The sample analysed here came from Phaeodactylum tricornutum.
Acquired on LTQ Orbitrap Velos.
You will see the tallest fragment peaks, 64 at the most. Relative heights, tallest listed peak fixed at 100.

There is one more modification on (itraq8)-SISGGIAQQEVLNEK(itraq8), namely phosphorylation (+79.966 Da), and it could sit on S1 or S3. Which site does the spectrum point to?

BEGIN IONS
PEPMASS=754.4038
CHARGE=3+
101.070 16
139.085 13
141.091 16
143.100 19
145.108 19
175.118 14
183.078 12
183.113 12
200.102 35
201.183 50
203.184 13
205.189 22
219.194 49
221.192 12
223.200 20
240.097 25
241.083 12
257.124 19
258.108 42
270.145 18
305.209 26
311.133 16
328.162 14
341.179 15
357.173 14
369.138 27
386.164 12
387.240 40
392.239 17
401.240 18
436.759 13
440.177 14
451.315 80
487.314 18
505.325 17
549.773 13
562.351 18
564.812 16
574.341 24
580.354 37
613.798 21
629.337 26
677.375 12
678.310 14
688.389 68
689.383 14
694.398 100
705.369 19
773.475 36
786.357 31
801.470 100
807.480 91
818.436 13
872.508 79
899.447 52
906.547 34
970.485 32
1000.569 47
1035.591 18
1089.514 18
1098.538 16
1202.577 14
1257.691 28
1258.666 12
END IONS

It sits on S3: (itraq8)-SIS(ph)GGIAQQEVLNEK(itraq8). Take b1 at 392.239 and b2 at 505.325: this evidence fits S3 and not S1.

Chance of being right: 0.98
Fragment assignments: {"y1": 451.32, "y2": 580.35, "y3": 694.40, "y4": 807.48, "y5": 906.55, "y6": 1035.59, "b1": 392.24, "b2": 505.33, "b5": 786.36, "b6": 899.45, "b7": 970.49, "b8": 1098.54, "y2-H2O": 562.35, "y3-NH3": 677.38, "b2-H2O": 487.31, "b3-H3PO4": 574.34, "b5-H3PO4": 688.39, "b6-H3PO4": 801.47, "b7-H3PO4": 872.51, "b8-H3PO4": 1000.57, "int. AQ": 200.10, "int. QE-H2O": 240.10, "int. QQ": 257.12, "int. QE": 258.11, "int. AQQ": 328.16, "int. QEV": 357.17, "int. QQE": 386.16, "imm. Q": 101.07, "tag ion": 305.21, "b5-H3PO4 13C": 689.38}